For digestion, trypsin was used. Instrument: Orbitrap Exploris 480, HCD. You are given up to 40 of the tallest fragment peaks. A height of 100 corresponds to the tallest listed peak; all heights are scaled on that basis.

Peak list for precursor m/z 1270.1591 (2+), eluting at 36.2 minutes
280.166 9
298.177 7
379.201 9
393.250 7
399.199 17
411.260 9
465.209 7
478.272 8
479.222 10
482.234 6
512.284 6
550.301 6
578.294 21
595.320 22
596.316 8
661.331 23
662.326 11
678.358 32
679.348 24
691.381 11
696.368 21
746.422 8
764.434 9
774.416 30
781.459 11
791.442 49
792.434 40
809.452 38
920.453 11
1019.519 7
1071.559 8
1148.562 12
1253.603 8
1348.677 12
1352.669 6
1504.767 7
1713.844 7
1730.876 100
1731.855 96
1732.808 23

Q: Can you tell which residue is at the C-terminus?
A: Lysine (K).

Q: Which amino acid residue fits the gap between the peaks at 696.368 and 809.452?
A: For a gap of 113.084, the match is leucine or isoleucine (L/I), with residue mass 113.084.

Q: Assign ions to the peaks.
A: int(PVT-H2O) = 280.166 | int(PVT) = 298.177 | y3 = 379.201 | b4 = 399.199 | int(PVTI) = 411.260 | y4 = 478.272 | b5-NH3 = 479.222 | b6-NH3 = 578.294 | b6 = 595.320 | b7-H2O = 678.358 | y6 = 691.381 | b7 = 696.368 | a8 = 781.459 | b8-H2O = 791.442 | b8 = 809.452 | y8 = 920.453 | y9 = 1019.519 | y10 = 1148.562 | y12 = 1348.677 | y14 = 1504.767 | y16-NH3 = 1713.844 | y16 = 1730.876

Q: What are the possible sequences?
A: IGNNPVTIPEGVTVEVNDNVVTMK 0.99